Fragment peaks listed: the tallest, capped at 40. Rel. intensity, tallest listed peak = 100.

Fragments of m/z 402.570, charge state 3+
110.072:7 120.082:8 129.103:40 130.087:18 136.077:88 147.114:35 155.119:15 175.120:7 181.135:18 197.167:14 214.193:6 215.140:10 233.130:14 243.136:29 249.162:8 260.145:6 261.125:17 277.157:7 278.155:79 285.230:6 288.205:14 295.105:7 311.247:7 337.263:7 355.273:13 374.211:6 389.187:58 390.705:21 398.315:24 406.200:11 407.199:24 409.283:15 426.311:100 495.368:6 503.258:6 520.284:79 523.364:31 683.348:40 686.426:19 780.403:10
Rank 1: KILAPYLEMK
ID confidence: 0.90
Competing matches: -
Formula: C57H96N12O14S | Intensity explained: 89% | Bond coverage: 7 of 9 | Protein match: THO complex subunit 1 (THOC1, Q96FV9) | Position in protein: 586-595 | Taxon: Homo sapiens | Precursor neutral mass: 1204.688 Da | Order not shown by the fragments: K1-L3
Matched peaks: y1 +K (147.114), y2 +M (278.155), y3 +E (407.199), y4 +L (520.284), y5 +Y (683.348), y6 +P (780.403), y6^2 (390.705), b3 +KIL (355.273), b4 +A (426.311), b5 +P (523.364), b6 +Y (686.426), y1-18 (129.103), y1-17 (130.087), y2-18 (260.145), y3-18 (389.187), y4-17 (503.258), b3-18 (337.263), b4-17 (409.283), a2 (214.193), a4 (398.315), a5 (495.368), internal-LE-28 (215.140), internal-PY-28 (233.130), internal-LE (243.136), internal-YL-28 (249.162), internal-PY (261.125), internal-YL (277.157), internal-PYL (374.211), internal-YLE (406.200), imm(Y) (136.077)

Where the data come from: Organism of origin: Homo sapiens. The peptide ions were fragmented by HCD.